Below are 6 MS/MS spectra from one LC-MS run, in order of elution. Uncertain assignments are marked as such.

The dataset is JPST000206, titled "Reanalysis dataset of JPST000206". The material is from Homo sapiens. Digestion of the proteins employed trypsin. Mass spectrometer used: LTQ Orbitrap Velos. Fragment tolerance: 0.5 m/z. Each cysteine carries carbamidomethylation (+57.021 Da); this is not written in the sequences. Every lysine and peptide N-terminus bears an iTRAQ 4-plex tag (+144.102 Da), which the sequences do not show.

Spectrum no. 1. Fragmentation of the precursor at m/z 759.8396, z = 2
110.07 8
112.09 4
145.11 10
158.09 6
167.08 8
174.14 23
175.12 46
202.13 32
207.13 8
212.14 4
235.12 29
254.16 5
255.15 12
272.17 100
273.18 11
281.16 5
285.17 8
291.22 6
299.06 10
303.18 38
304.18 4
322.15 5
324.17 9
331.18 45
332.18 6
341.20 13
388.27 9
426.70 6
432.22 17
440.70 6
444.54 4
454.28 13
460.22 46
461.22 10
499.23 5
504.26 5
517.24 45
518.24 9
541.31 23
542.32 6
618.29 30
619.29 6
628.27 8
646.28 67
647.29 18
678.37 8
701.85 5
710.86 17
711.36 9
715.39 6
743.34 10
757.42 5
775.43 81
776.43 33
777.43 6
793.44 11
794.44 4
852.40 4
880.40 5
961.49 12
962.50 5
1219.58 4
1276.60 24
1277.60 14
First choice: GAT(+79.97)S(+79.97)GRPAGERR
Probability correct: 80%
Measured neutral mass: 1517.665 Da
Peak identities:
110.07 8 n/a
112.09 4 n/a
145.11 10 n/a
158.09 6 y1-NH3
167.08 8 n/a
174.14 23 a1
175.12 46 y1
202.13 32 b1
207.13 8 n/a
212.14 4 n/a
235.12 29 n/a
254.16 5 n/a
255.15 12 b2-H2O
272.17 100 n/a
273.18 11 b2
281.16 5 n/a
285.17 8 n/a
291.22 6 n/a
299.06 10 n/a
303.18 38 n/a
304.18 4 n/a
322.15 5 n/a
324.17 9 n/a
331.18 45 y2
332.18 6 n/a
341.20 13 n/a
388.27 9 n/a
426.70 6 n/a
432.22 17 n/a
440.70 6 y8-H2O 2+
444.54 4 n/a
454.28 13 b3
460.22 46 y3
461.22 10 y3 isotope
499.23 5 y4-H2O
504.26 5 n/a
517.24 45 y4
518.24 9 y4 isotope
541.31 23 n/a
542.32 6 n/a
618.29 30 n/a
619.29 6 n/a
628.27 8 n/a
646.28 67 n/a
647.29 18 n/a
678.37 8 b5
701.85 5 n/a
710.86 17 prec-H3PO4 2+
711.36 9 n/a
715.39 6 n/a
743.34 10 n/a
757.42 5 n/a
775.43 81 n/a
776.43 33 n/a
777.43 6 n/a
793.44 11 n/a
794.44 4 n/a
852.40 4 n/a
880.40 5 y8-H2O
961.49 12 b9-H3PO4
962.50 5 b9-H3PO4 isotope
1219.58 4 y11-H3PO4
1276.60 24 n/a
1277.60 14 n/a

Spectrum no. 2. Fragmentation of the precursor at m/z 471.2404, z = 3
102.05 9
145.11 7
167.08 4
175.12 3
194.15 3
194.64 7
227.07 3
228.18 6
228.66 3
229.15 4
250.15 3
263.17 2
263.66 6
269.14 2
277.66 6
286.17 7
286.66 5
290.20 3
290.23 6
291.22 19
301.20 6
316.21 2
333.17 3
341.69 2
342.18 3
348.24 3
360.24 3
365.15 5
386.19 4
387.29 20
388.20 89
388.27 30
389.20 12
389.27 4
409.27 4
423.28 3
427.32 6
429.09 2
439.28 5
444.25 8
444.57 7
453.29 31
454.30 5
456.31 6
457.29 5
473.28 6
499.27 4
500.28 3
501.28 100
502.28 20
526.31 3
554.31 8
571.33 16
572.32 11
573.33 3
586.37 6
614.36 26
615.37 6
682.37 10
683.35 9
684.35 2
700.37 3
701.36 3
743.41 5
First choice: unknown
Measured neutral mass: 1410.699 Da

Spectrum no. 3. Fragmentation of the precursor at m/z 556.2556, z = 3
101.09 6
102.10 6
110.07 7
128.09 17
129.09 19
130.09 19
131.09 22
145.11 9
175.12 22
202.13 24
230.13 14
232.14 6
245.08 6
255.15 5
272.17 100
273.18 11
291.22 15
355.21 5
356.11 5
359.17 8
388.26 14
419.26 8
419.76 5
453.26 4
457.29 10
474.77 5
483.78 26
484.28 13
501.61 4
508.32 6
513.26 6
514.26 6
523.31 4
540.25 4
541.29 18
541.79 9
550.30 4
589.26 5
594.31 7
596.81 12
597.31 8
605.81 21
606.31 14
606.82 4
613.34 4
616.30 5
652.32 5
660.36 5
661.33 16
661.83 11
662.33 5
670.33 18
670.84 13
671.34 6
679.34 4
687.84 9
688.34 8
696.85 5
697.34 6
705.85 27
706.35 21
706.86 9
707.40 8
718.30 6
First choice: no reliable match
Measured neutral mass: 1665.745 Da

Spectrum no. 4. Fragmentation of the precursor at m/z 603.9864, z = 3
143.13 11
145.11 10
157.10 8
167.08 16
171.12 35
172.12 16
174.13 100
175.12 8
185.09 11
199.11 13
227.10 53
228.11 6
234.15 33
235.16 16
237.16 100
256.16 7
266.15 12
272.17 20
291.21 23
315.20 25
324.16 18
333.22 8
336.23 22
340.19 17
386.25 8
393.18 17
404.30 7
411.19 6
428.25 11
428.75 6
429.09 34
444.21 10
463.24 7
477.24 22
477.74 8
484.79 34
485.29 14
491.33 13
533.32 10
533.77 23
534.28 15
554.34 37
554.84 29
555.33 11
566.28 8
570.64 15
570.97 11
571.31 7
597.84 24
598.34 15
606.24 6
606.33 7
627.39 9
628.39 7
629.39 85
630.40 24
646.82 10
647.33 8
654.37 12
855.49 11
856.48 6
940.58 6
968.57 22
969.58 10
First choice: KGGDPGGPLDGS(+79.97)LK
Probability correct: 85%
Elemental formula: C67[13C]9H129N19[15N]3O26P
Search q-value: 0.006
Measured neutral mass: 1808.937 Da
Peak identities:
143.13 11 n/a
145.11 10 n/a
157.10 8 n/a
167.08 16 n/a
171.12 35 n/a
172.12 16 n/a
174.13 100 n/a
175.12 8 n/a
185.09 11 n/a
199.11 13 n/a
227.10 53 n/a
228.11 6 n/a
234.15 33 n/a
235.16 16 n/a
237.16 100 n/a
256.16 7 n/a
266.15 12 b3 2+ or y4-H3PO4 2+
272.17 20 n/a
291.21 23 y1
315.20 25 n/a
324.16 18 n/a
333.22 8 n/a
336.23 22 n/a
340.19 17 n/a
386.25 8 y2-H2O
393.18 17 n/a
404.30 7 y2
411.19 6 n/a
428.25 11 n/a
428.75 6 n/a
429.09 34 b7 2+ or y6 2+
444.21 10 n/a
463.24 7 n/a
477.24 22 y7 2+
477.74 8 n/a
484.79 34 n/a
485.29 14 y9-H3PO4 2+
491.33 13 n/a
533.32 10 n/a
533.77 23 n/a
534.28 15 y9 2+ or b9 2+
554.34 37 n/a
554.84 29 n/a
555.33 11 n/a
566.28 8 n/a
570.64 15 n/a
570.97 11 n/a
571.31 7 y3
597.84 24 n/a
598.34 15 prec-H2O 3+
606.24 6 n/a
606.33 7 n/a
627.39 9 n/a
628.39 7 n/a
629.39 85 b4-NH3
630.40 24 b4-NH3 isotope
646.82 10 n/a
647.33 8 n/a
654.37 12 n/a
855.49 11 y7-H3PO4
856.48 6 n/a
940.58 6 n/a
968.57 22 n/a
969.58 10 n/a

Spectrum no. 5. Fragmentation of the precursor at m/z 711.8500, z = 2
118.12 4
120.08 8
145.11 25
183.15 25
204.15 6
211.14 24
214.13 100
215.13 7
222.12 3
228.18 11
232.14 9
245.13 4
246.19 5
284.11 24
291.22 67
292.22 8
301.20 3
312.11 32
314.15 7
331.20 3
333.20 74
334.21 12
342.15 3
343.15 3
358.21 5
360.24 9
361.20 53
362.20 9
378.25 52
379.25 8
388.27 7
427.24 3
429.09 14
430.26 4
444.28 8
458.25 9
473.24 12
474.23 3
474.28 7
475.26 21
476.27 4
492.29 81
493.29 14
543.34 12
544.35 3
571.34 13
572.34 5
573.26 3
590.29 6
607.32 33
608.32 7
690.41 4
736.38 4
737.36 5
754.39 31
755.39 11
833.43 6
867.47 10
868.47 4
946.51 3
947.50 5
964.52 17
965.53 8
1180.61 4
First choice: S(+79.97)FPLFDNSK
Probability correct: 99%
Elemental formula: C57[13C]6H96N13[15N]2O20P
Measured neutral mass: 1421.685 Da
Peak identities:
118.12 4 n/a
120.08 8 F immonium
145.11 25 n/a
183.15 25 n/a
204.15 6 n/a
211.14 24 n/a
214.13 100 n/a
215.13 7 n/a
222.12 3 n/a
228.18 11 n/a
232.14 9 n/a
245.13 4 n/a
246.19 5 n/a
284.11 24 a1
291.22 67 y1
292.22 8 n/a
301.20 3 n/a
312.11 32 b1
314.15 7 n/a
331.20 3 n/a
333.20 74 n/a
334.21 12 n/a
342.15 3 n/a
343.15 3 n/a
358.21 5 n/a
360.24 9 y2-H2O
361.20 53 b2-H3PO4
362.20 9 b2-H3PO4 isotope
378.25 52 y2
379.25 8 y2 isotope
388.27 7 n/a
427.24 3 n/a
429.09 14 n/a
430.26 4 n/a
444.28 8 n/a
458.25 9 b3-H3PO4
473.24 12 n/a
474.23 3 n/a
474.28 7 n/a
475.26 21 y3-NH3
476.27 4 y3-NH3 isotope
492.29 81 y3
493.29 14 y3 isotope
543.34 12 n/a
544.35 3 n/a
571.34 13 b4-H3PO4
572.34 5 b4-H3PO4 isotope
573.26 3 n/a
590.29 6 y4-NH3
607.32 33 y4
608.32 7 y4 isotope
690.41 4 n/a
736.38 4 y5-H2O
737.36 5 y5-NH3
754.39 31 y5
755.39 11 y5 isotope
833.43 6 b6-H3PO4
867.47 10 y6
868.47 4 y6 isotope
946.51 3 y7-H2O
947.50 5 n/a
964.52 17 y7
965.53 8 y7 isotope
1180.61 4 n/a

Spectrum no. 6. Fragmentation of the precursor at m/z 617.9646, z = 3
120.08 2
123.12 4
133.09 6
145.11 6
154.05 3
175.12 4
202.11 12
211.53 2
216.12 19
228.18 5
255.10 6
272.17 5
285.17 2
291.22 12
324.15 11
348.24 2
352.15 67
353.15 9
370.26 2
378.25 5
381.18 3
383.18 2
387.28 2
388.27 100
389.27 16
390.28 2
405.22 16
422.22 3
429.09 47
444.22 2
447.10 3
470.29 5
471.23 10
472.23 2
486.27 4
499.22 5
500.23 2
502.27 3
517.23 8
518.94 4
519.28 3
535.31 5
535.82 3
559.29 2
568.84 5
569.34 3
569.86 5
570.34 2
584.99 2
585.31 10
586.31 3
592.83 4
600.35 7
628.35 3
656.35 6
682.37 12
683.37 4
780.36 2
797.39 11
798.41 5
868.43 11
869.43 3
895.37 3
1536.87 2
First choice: IVEGLT(+79.97)FQGLDS(+79.97)LR
Probability correct: 80%
Measured neutral mass: 1850.872 Da
Peak identities:
120.08 2 F immonium
123.12 4 n/a
133.09 6 n/a
145.11 6 n/a
154.05 3 n/a
175.12 4 y1
202.11 12 n/a
211.53 2 n/a
216.12 19 n/a
228.18 5 y3 2+
255.10 6 n/a
272.17 5 n/a
285.17 2 n/a
291.22 12 n/a
324.15 11 n/a
348.24 2 n/a
352.15 67 n/a
353.15 9 n/a
370.26 2 n/a
378.25 5 n/a
381.18 3 n/a
383.18 2 n/a
387.28 2 n/a
388.27 100 n/a
389.27 16 n/a
390.28 2 n/a
405.22 16 n/a
422.22 3 n/a
429.09 47 n/a
444.22 2 n/a
447.10 3 n/a
470.29 5 n/a
471.23 10 n/a
472.23 2 n/a
486.27 4 b3
499.22 5 n/a
500.23 2 n/a
502.27 3 n/a
517.23 8 n/a
518.94 4 n/a
519.28 3 n/a
535.31 5 n/a
535.82 3 n/a
559.29 2 n/a
568.84 5 n/a
569.34 3 n/a
569.86 5 n/a
570.34 2 n/a
584.99 2 n/a
585.31 10 n/a
586.31 3 n/a
592.83 4 b10-H3PO4 2+
600.35 7 n/a
628.35 3 n/a
656.35 6 b5
682.37 12 n/a
683.37 4 n/a
780.36 2 n/a
797.39 11 n/a
798.41 5 n/a
868.43 11 y7
869.43 3 y7 isotope
895.37 3 n/a
1536.87 2 n/a